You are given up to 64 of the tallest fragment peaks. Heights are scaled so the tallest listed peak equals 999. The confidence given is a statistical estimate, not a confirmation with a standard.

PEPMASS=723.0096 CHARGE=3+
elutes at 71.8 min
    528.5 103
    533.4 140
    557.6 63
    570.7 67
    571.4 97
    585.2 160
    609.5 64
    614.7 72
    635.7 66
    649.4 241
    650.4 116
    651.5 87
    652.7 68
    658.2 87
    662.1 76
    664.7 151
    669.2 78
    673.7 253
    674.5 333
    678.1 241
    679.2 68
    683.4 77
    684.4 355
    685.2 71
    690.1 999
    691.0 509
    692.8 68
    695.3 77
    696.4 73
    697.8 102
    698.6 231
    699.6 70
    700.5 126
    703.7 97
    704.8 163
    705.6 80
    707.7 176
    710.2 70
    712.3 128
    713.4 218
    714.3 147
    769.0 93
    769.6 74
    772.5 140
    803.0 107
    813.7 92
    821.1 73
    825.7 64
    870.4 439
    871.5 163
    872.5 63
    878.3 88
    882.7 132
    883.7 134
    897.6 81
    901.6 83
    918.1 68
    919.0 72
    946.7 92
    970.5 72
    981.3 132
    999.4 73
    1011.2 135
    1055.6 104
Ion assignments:
533.4  y4
870.4  y7 +GS(+79.97)L
999.4  y8 +E
970.5  y16(2+)
1055.6  b9
528.5  b9(2+)
585.2  b10(2+) +L
649.4  b11(2+) +E
678.1  b12(2+) +G
882.7  b15(2+) +S(+79.97)LE
946.7  b16(2+) +Q
1011.2  b17(2+) +E
772.5  y7-H3PO4
769.0  b14-H3PO4(2+)
897.6  b16-H3PO4(2+)
712.3  b13-H3PO4(2+) or y12-H2O(2+)
871.5  y7 iso1
Best hit: VKLEQQVDDLEGS(+79.97)LEQEK, probability 99%
PTMs: phosphorylation on S13
Chemical formula: C88H148N23O38P
Explained intensity: 28%
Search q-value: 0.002
Observed mass: 2166.007 Da
Order taken from the database: V1-K2, L3-D9, S13-L14

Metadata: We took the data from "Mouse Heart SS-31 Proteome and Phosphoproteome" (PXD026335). Organism: Mus musculus. Conditions of this sample: material: heart; extract: phosphopeptide enrichment (Fe-IMAC); method: LTQ Orbitrap Velos, CID ion trap MS/MS. Enzymatic digestion was performed using trypsin. Tandem mass spectra were obtained by CID. Fragment m/z values are accurate only to about 0.5.